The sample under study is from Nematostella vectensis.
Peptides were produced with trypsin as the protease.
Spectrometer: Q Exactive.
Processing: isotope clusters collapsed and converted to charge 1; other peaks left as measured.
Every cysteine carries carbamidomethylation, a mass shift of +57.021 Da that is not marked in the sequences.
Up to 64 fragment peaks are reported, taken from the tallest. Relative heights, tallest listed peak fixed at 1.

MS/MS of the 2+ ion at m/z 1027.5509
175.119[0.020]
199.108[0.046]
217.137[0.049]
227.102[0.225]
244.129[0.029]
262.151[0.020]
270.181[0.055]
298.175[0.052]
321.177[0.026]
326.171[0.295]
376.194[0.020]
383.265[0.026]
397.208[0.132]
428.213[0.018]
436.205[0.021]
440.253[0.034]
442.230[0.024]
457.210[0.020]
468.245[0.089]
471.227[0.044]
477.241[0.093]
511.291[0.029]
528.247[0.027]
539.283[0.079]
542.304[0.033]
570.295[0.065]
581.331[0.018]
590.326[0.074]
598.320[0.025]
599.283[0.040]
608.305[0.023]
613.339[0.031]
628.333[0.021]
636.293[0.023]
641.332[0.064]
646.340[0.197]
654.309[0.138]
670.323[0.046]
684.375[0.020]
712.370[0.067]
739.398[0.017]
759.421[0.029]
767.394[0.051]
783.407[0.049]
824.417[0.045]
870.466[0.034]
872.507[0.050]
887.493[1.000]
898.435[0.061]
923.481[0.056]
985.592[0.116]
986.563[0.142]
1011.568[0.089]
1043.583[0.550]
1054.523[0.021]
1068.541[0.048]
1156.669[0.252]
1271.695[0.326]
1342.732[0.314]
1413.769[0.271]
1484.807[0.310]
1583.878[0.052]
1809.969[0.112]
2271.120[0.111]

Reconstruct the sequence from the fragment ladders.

A precursor at m/z 1027.5509 with charge 2+ means a neutral mass of 2053.087 Da.

y ladder as read from the C-terminus, with water plus a proton (19.018) as the base:
y1 175.119: +156.101 = R
y2 262.151: +87.032 = S
y3 376.194: +114.043 = N
y4 477.241: +101.047 = T
y5 590.326: +113.085 = L/I
y? 887.493: +297.167 = a gap (residues unknown)
y? 986.563: +99.070 = V
y? 1043.583: +57.020 = G
y? 1156.669: +113.086 = L/I
y? 1271.695: +115.026 = D
y? 1342.732: +71.037 = A
y? 1413.769: +71.037 = A
y? 1484.807: +71.038 = A
y? 1583.878: +99.071 = V
y? 1809.969: +226.091 = a gap consistent with E + P
Subtracting the last y ion from MH+: 244.13 = a gap consistent with F + P, or L/I + M

Here is the b series, read from the N-terminus and starting from a proton (1.007):
b? 471.227: +470.220 = a gap (residues unknown)
b? 570.295: +99.068 = V
b? 641.332: +71.037 = A
b? 712.370: +71.038 = A
b? 783.407: +71.037 = A
b? 898.435: +115.028 = D
b? 1068.541: +170.106 = a gap consistent with A + V, or G + L/I

So far the sequence reads (244.13 Da)(226.091 Da)VAAADLGV(297.167 Da)LTNSR, with masses in place of the unread parts. I and L are not distinguished.

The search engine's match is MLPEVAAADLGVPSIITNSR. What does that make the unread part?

244.13 = ML (calculated 244.125)
226.091 = PE (calculated 226.095)
297.167 = PSI (calculated 297.169)
Calculated mass 2053.088 Da; observed 2053.087 Da.

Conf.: 0.99
Peak identities:
y1+	175.119
int(PE-CO)	199.108
a2+	217.137
int(PE)	227.102
y2+	262.151
int(LGV)	270.181
int(PSI)	298.175
int(PEV)	326.171
y3+	376.194
int(PEVA)	397.208
int(PEVAA)	468.245
b4+	471.227
y4+	477.241
int(PEVAAA)	539.283
a5+	542.304
b5+	570.295
y5+	590.326
a6+	613.339
b6+	641.332
a7+	684.375
b7+	712.370
b8+	783.407
y8-NH3+	870.466
y8+	887.493
b9+	898.435
y9+	986.563
y10+	1043.583
b11+	1068.541
y11+	1156.669
y12+	1271.695
y13+	1342.732
y14+	1413.769
y15+	1484.807
y16+	1583.878
y18+	1809.969